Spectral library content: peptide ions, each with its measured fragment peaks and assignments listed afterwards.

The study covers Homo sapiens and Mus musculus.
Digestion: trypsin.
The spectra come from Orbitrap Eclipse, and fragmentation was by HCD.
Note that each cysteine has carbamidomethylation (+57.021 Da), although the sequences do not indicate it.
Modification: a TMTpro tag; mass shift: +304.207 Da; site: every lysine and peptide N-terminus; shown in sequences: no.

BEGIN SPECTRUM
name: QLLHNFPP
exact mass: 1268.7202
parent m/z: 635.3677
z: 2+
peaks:
120.081 : 113 F immonium
124.087 : 74
136.076 : 112
175.087 : 48
175.119 : 44
179.170 : 21
181.474 : 132
181.481 : 38
207.088 : 25
213.123 : 829 y_2
217.134 : 53 internal FP-CO
223.156 : 22 internal LH-CO
230.170 : 73
232.177 : 32
233.180 : 68
245.129 : 30 internal FP
251.151 : 22 internal LH
252.109 : 114 internal HN
305.215 : 149 tag ion
354.156 : 35
360.155 : 24
365.194 : 26 internal LHN
376.288 : 26
381.167 : 41
384.757 : 161
388.288 : 56
390.304 : 34
398.754 : 295 b_4^2
404.283 : 47
405.279 : 49 a_1
418.299 : 101
420.242 : 21
433.273 : 415 b_1
434.258 : 24
441.778 : 72
446.770 : 23 b_5-H2O^2
451.320 : 177
455.775 : 327 b_5^2
468.278 : 44
475.320 : 58
479.770 : 31
506.799 : 64
508.281 : 52
515.312 : 38
518.362 : 107 a_2
531.383 : 59
546.357 : 663 b_2
562.351 : 25
565.363 : 56
576.368 : 38
604.363 : 159
631.447 : 112 a_3
658.438 : 23
659.441 : 999 b_3
666.411 : 21
717.446 : 52
768.505 : 72 a_4
796.500 : 137 b_4
865.519 : 28
877.504 : 22
882.547 : 52 a_5
910.542 : 167 b_5
1029.616 : 44 a_6
1057.613 : 26 b_6
END SPECTRUM
Conf.: fairly confident

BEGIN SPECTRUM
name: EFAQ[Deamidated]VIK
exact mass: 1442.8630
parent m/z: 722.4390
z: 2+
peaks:
120.080 : 51 F immonium
137.127 : 33
141.139 : 36
160.504 : 37
160.611 : 43
175.119 : 82
179.169 : 68
181.473 : 497
181.479 : 961
182.059 : 40
230.170 : 141
232.177 : 78
233.180 : 158
240.541 : 46
251.897 : 42
305.214 : 288 tag ion
305.383 : 40
321.937 : 48
323.225 : 81
348.155 : 152 internal FAQ[Deamidated]
379.952 : 42
381.297 : 45
388.288 : 96
398.152 : 54
406.262 : 163 a_1
406.280 : 50
434.257 : 601 b_1
440.283 : 49
444.996 : 44
451.320 : 640 y_1
456.496 : 45
553.331 : 98 a_2
564.404 : 337 y_2
581.325 : 234 b_2
652.362 : 338 b_3
663.473 : 289 y_3
689.906 : 46
716.633 : 46
730.372 : 92
753.407 : 114 a_4
767.400 : 123
781.404 : 999 b_4
792.515 : 104 y_4
847.511 : 58
852.479 : 184 a_5
863.551 : 108 y_5
869.285 : 48
880.473 : 716 b_5
993.558 : 388 b_6
1010.618 : 145 y_6
1144.780 : 49
1211.690 : 71
1236.953 : 57
1282.734 : 465
1286.743 : 124
1288.748 : 187
1416.745 : 56
END SPECTRUM
Conf.: confident